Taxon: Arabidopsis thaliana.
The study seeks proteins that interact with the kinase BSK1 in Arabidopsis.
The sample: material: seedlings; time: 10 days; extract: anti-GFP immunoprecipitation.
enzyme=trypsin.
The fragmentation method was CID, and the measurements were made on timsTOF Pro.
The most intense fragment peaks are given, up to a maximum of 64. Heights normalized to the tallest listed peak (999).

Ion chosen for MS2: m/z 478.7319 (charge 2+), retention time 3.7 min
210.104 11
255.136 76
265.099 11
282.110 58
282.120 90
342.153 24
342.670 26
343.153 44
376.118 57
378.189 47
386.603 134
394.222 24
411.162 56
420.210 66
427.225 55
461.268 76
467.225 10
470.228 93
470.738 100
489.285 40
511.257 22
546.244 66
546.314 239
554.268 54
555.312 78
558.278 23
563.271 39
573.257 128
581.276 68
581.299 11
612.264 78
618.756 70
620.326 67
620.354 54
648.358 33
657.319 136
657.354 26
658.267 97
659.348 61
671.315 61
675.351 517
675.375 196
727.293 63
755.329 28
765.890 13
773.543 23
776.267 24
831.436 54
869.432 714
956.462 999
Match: SH[Carbamidomethyl]EGINSR, 70%; or [Carbamidomethyl]-SHEGINSR, 20%
Ion assignments for the leading candidate:
* 282.120 = b2
* 411.162 = b3
* 470.228 = precursor-NH3²⁺
* 489.285 = y4
* 546.314 = y5
* 563.271 = b5-H2O
* 581.276 = b5
* 675.351 = y6
* 869.432 = y7
* 956.462 = precursor